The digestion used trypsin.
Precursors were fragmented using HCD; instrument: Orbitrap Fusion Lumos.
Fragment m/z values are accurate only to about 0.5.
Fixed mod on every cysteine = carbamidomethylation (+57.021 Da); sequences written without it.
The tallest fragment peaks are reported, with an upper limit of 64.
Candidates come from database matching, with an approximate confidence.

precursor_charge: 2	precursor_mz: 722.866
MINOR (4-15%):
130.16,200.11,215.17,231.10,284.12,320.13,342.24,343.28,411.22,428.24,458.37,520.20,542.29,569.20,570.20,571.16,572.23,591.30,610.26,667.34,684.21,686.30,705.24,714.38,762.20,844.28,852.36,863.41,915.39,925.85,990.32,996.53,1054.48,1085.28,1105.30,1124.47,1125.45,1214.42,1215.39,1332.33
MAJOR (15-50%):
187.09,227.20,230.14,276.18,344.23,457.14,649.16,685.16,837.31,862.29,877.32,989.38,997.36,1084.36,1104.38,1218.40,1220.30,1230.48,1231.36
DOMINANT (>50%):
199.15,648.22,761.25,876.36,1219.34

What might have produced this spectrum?
IIDNLDIGAEDTR - 0.99

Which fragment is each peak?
{"a2": 199.15, "b2": 227.20, "y2": 276.18, "b3": 342.24, "a4": 428.24, "y4": 520.20, "b5": 569.20, "y5": 591.30, "y6": 648.22, "y6 M+1": 649.16, "b6-NH3": 667.34, "b6": 684.21, "y7": 761.25, "y7 M+1": 762.20, "b8-NH3": 837.31, "y8": 876.36, "y8 M+1": 877.32, "y9": 989.38, "y9 M+1": 990.32, "b10": 1054.48, "y11": 1218.40}

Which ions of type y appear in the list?
y2, y4, y5, y6, y7, y8, y9 and y11.